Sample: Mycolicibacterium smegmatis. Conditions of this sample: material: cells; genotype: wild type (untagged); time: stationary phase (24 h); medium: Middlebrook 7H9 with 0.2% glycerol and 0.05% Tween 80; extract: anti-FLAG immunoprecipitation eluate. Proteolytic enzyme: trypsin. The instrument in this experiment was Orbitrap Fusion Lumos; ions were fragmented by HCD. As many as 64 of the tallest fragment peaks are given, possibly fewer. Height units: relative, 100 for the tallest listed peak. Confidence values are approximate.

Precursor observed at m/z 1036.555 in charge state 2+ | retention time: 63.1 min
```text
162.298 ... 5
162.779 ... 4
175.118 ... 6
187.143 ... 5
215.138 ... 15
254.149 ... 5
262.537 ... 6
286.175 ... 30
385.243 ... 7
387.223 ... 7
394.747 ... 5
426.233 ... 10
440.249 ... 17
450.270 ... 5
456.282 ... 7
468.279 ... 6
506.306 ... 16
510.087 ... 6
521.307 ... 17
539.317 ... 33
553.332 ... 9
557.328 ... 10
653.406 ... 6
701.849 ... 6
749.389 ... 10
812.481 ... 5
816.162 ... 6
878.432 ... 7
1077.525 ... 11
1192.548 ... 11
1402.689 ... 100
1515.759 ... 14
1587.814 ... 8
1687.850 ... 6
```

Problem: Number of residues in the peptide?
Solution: 20 residues.

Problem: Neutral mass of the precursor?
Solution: First m/z − 1.00728, then × 2: 2071.095 Da.

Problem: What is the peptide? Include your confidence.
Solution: TIAVTALPLDQAEGADIFAR (confidence 99%)

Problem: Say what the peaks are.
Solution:
y13: 1402.689
b6-H2O: 539.317
b3: 286.175
y4: 506.306
b2: 215.138
y14: 1515.759
y11: 1192.548
y10: 1077.525
y7: 749.389
b6: 557.328
y8: 878.432
b4: 385.243
b5-H2O: 468.279
y1: 175.118
y16: 1687.850
y13++: 701.849
a2: 187.143

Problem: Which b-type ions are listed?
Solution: b2, b3, b4 and b6.

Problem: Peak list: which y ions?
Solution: y1, y4, y7, y8, y10, y11, y13, y14 and y16.

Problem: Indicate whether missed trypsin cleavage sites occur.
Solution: Missed cleavages: none.

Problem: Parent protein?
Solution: Deazaflavin-dependent nitroreductase family protein (MSMEI_1937, I7FI08), residues 97 to 116.